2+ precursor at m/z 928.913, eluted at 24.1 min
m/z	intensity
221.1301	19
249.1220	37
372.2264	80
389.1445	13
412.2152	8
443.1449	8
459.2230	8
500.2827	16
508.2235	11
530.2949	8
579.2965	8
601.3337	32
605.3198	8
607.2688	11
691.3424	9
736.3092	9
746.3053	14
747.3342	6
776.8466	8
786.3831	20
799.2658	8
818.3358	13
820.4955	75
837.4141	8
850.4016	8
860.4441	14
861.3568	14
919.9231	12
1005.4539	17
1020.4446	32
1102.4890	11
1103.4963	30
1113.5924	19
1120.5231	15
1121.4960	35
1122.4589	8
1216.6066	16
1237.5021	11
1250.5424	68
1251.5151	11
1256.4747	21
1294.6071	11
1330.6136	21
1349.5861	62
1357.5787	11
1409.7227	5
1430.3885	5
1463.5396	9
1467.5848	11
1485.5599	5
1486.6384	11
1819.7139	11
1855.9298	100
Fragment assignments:
y3 +PQK	372.2264
y4 +Q	500.2827
y5 +T	601.3337
y7 +C[Carbamidomethyl]V	860.4441
y8 +C[Carbamidomethyl]	1020.4446
y9 +T	1121.4960
y10 +E	1250.5424
y11 +V	1349.5861
b2 +TF	249.1220
b4 +VC[Carbamidomethyl]	508.2235
b5 +V	607.2688
b6 +E	736.3092
b7 +T	837.4141
b10 +C[Carbamidomethyl]C[Carbamidomethyl]V	1256.4747
b11 +T	1357.5787
b12 +Q	1485.5599
y9-H2O	1103.4963
y12-H2O 2+	746.3053
b12-H2O	1467.5848
a2	221.1301
a5	579.2965
parent-H2O 2+	919.9231
int C[Carbamidomethyl]VE	389.1445
Possible identities:
1. TFVC[Carbamidomethyl]VETC[Carbamidomethyl]C[Carbamidomethyl]VTQPQK (0.99)
Modified residues: carbamidomethylation on C4, carbamidomethylation on C8 and carbamidomethylation on C9 | Share of listed intensity explained: 54% | Bond coverage: 9 of 14 | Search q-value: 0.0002 | Observed mass: 1855.811 Da | Residues the ladder does not order: T1-F2, V3-C4, C9-V10, P13-K15

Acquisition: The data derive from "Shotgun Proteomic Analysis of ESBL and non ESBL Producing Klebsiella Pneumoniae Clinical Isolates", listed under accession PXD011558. The sample was obtained from Klebsiella pneumoniae subsp. pneumoniae KP5-1. Digestion was done with trypsin. Instrument | TripleTOF 5600.